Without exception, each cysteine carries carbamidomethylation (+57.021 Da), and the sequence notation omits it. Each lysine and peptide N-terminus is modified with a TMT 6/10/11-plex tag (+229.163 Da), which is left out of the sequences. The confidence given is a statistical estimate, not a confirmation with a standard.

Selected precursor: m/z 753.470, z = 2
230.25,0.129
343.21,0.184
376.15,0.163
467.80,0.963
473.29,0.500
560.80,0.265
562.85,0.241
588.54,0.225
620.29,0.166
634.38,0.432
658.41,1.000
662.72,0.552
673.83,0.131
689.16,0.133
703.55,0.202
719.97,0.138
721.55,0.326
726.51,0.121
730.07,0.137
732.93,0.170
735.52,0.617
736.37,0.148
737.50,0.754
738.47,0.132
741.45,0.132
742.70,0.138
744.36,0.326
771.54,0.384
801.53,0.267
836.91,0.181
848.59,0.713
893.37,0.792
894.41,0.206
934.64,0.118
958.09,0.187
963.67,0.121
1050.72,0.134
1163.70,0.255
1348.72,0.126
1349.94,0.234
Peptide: LISDLPVYK (confident)
Molecular formula: C66[13C]8H122N12[15N]2O18 | Share of listed intensity explained: 37% | Observed mass: 1504.925 Da | Residues the ladder does not order: P6-Y8
Fragment annotation:
b1 343.21
y1 376.15
y6-H2O 2+ 473.29
b4 658.41
y4 735.52
y4 13C 736.37
precursor-H2O 2+ 744.36
b5 771.54
y5 848.59
y6 963.67
y7 1050.72
y8 1163.70

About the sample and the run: The origin of the sample is Rattus norvegicus. Conditions of this sample: strain: Han Wistar (RjHan:WI); time: 12 weeks on diet; diet: CDAA and CSAA animals mixed in one TMT plex. Protein cleavage by trypsin. MS/MS on Orbitrap Fusion Lumos, fragmentation by CID. Expect fragment mass errors of up to 0.5 m/z.